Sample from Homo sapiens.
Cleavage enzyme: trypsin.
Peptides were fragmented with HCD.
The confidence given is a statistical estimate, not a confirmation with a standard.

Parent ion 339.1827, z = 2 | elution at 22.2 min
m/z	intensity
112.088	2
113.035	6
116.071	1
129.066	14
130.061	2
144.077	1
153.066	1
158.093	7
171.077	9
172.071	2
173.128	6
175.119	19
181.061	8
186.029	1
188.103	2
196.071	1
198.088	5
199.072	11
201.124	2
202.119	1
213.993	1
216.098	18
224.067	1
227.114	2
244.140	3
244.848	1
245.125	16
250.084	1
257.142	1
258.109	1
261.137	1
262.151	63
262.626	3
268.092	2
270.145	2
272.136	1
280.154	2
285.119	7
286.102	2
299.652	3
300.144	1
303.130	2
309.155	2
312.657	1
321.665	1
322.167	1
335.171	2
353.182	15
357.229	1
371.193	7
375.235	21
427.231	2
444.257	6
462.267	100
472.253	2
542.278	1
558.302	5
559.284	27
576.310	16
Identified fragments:
y1 175.119
y2 262.151
y3 375.235
y4 462.267
y5 576.310
b2 216.098
b3 303.130
y1-NH3 158.093
y2-H2O 244.140
y2-NH3 245.125
y3-H2O 357.229
y4-H2O 444.257
y5-H2O 558.302
y5-NH3 559.284
b2-H2O 198.088
b2-NH3 199.072
b3-H2O 285.119
b3-NH3 286.102
a2 188.103
SI-CO internal 173.128
SI internal 201.124
Imm-R-NH3 112.088
Suggested sequence: TNSISR
Confidence in the match: 70%
Alternatives: TNSLSR (confidence 30%)
Observed mass: 676.351 Da